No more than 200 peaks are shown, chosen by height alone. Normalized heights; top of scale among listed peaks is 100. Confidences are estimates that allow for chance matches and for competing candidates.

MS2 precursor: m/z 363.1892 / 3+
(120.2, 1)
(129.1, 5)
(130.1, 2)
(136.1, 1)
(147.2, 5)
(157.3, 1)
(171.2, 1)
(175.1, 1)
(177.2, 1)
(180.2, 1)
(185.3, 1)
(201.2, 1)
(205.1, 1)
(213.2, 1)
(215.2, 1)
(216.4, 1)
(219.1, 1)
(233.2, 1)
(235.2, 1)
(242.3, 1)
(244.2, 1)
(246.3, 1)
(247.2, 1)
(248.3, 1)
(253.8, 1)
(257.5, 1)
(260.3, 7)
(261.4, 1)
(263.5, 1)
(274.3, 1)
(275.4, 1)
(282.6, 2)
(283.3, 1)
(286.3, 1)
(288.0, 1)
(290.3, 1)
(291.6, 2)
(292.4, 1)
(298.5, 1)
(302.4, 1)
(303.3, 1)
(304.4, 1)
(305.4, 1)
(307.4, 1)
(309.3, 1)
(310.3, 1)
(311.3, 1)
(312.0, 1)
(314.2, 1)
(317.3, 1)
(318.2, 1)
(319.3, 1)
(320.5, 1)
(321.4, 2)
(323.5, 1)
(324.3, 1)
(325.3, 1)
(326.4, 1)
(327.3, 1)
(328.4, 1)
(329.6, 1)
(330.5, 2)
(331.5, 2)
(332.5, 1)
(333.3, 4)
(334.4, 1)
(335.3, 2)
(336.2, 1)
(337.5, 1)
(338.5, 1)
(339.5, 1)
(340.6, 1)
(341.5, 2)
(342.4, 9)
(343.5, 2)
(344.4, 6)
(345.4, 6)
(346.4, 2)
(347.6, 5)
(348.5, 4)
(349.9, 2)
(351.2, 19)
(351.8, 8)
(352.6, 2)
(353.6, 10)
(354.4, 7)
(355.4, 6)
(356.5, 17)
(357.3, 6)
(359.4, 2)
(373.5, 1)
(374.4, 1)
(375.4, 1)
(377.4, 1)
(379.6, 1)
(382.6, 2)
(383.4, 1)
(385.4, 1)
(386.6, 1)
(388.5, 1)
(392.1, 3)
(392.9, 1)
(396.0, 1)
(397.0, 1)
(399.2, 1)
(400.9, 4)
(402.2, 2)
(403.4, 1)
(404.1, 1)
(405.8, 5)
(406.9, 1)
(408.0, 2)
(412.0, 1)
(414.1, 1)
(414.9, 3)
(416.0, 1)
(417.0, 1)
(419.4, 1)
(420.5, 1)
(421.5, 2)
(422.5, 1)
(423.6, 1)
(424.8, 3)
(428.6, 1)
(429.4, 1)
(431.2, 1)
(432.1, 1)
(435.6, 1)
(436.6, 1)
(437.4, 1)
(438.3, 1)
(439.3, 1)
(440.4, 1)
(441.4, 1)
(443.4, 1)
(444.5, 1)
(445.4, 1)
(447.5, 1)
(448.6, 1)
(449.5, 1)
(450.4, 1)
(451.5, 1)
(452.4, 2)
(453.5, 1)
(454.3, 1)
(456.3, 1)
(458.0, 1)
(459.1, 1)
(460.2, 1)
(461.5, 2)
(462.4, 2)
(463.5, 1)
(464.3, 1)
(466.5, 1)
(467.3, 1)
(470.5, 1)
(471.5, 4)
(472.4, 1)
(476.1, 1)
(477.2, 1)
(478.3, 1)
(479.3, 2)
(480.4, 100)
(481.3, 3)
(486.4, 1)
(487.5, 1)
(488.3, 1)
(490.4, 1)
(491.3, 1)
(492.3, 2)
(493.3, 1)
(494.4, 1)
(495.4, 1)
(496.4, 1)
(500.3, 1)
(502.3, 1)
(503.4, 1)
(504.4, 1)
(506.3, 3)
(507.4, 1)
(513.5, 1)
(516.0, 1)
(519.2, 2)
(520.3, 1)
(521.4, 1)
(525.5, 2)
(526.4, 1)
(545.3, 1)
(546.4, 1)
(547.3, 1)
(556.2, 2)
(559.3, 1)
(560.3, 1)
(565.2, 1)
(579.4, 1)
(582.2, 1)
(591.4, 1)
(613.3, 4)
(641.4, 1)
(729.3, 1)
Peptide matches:
#1 GASHNDFVIK: 0.99
Elemental formula: C48H74N14O15
Theoretical neutral mass: 1086.5458 Da
Backbone bonds with an ion: 4 of 9
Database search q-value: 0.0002
Stretches of unproven order: G1-A2, S3-D6, F7-V8
Identified fragments:
147.2: y1
260.3: y2
506.3: y4
480.4: y8^2
414.9: b8^2
507.4: y4+i

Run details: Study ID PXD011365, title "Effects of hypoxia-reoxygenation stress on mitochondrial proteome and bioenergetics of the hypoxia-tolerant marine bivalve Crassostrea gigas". The sample was sourced from Magallana gigas. Protein cleavage by trypsin. MS2 resolution: low (0.5 m/z tolerance).